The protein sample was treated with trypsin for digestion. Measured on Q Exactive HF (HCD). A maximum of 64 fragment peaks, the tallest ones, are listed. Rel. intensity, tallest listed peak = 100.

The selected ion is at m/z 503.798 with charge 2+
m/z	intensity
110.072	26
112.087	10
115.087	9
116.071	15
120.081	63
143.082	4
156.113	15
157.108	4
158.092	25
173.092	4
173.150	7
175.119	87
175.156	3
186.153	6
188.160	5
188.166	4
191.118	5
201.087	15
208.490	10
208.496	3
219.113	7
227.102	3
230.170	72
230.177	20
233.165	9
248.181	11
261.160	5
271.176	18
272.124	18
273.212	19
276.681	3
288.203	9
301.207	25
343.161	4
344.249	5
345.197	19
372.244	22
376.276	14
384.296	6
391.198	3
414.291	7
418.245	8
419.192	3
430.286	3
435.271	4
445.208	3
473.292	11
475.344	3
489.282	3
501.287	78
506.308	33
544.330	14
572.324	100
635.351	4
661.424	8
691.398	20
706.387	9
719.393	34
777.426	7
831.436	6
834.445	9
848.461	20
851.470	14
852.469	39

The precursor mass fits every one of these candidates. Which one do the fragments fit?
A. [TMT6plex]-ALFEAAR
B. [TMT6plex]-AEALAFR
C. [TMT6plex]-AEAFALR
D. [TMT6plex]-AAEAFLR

It is D, [TMT6plex]-AAEAFLR. Matching b and y ions: 4 for A, 5 for B, 7 for C and 11 for D.

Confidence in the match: firm, 99%
Fragment matches: 175.119 -> y1; 288.203 -> y2; 435.271 -> y3; 506.308 -> y4; 635.351 -> y5; 706.387 -> y6; 301.207 -> b1; 372.244 -> b2; 501.287 -> b3; 572.324 -> b4; 719.393 -> b5; 157.108 -> y1-H2O; 158.092 -> y1-NH3; 271.176 -> y2-NH3; 418.245 -> y3-NH3; 489.282 -> y4-NH3; 273.212 -> a1; 344.249 -> a2; 473.292 -> a3; 544.330 -> a4; 691.398 -> a5; 173.092 -> AE-CO internal; 191.118 -> AF-CO internal; 201.087 -> AE internal; 219.113 -> AF internal; 233.165 -> FL-CO internal; 261.160 -> FL internal; 272.124 -> AEA internal; 419.192 -> AEAF internal; 112.087 -> imm. R-NH3; 120.081 -> imm. F; 230.170 -> tag ion